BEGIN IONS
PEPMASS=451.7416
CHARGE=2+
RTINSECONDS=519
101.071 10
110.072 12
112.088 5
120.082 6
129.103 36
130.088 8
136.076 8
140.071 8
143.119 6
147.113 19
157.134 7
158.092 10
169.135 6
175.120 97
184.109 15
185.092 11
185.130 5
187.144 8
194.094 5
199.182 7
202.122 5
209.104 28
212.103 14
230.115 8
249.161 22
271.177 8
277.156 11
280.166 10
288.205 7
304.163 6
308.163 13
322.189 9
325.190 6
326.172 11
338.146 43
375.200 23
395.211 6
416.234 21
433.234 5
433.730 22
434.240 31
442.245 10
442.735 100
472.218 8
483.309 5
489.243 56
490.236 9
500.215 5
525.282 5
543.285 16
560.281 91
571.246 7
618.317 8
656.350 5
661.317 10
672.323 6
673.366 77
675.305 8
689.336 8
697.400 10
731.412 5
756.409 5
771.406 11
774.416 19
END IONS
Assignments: {"y1": 175.120, "y2": 304.163, "y3": 375.200, "y4": 489.243, "y5": 560.281, "y6": 673.366, "y7": 774.416, "b2": 230.115, "y1-NH3": 158.092, "y4-NH3": 472.218, "y7-H2O": 756.409, "b2-H2O": 212.103, "b3-H2O": 325.190, "b3-NH3": 326.172, "a1": 101.071, "a2": 202.122, "p-H2O^2+": 442.735, "internal LA-CO": 157.134, "internal LA": 185.130, "imm R-NH3": 112.088}
Putative IDs:
1. QTLANAER: firm
Modifications: none; Chemical formula: C36H63N13O14; Bond coverage: 7 of 7; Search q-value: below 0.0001; Source protein: DNA mismatch repair protein MutS (mutS, P61666); Position in protein: 516-523; Taxon: Nitratidesulfovibrio vulgaris; Precursor neutral mass: 901.469 Da; Residues whose order the peaks leave open: none
Likely also present: ERGVTIDVAHKK (3+), giving y1 147.113, b4 442.245, y4 483.309, y6 697.400, b7 771.406

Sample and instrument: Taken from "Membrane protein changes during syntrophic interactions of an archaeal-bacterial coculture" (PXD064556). Species in the dataset: Nitratidesulfovibrio vulgaris str. Hildenborough and Methanococcus maripaludis S2. Recorded for this sample: material: whole cells; medium: CCMA medium, anaerobic, 37 °C; time: stationary phase. Enzymatic digestion was performed using trypsin. Acquired on Orbitrap Exploris 480 with HCD.